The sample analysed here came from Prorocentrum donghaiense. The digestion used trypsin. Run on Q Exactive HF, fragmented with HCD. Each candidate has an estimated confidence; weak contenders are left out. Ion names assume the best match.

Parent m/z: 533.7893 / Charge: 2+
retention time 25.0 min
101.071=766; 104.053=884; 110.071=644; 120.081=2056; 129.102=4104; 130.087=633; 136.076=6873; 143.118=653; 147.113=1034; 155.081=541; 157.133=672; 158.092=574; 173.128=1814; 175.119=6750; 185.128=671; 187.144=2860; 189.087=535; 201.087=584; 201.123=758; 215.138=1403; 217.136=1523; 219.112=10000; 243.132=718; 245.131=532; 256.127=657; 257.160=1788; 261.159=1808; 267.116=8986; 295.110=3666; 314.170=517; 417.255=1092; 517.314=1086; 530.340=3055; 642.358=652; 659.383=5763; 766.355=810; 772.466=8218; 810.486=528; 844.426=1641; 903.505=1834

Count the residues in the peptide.
Number of residues: 8.

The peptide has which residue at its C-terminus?
That is arginine (R).

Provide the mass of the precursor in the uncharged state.
It is 1065.564 Da, since (m/z − 1.00728) × 2 gives that value.

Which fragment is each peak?
ion	m/z
immonium M	104.053
immonium Y	136.076
y1-NH3+	158.092
y1+	175.119
IE-CO internal	215.138
MI-CO internal	217.136
IE internal	243.132
MI internal	245.131
y4-NH3++	257.160
a2+	267.116
b2+	295.110
y3+	417.255
y4+	530.340
y5-NH3+	642.358
y5+	659.383
y6+	772.466
y7+	903.505

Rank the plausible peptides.
YMIELNKR, 99%

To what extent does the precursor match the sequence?
The calculated m/z equals 533.7893; accordingly, the error equals -0.1 ppm.

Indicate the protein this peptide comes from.
fructose-bisphosphatase (PCOR1329_LOCUS48427, A0ABN9UGV3, Prorocentrum cordatum), residues 56 to 63.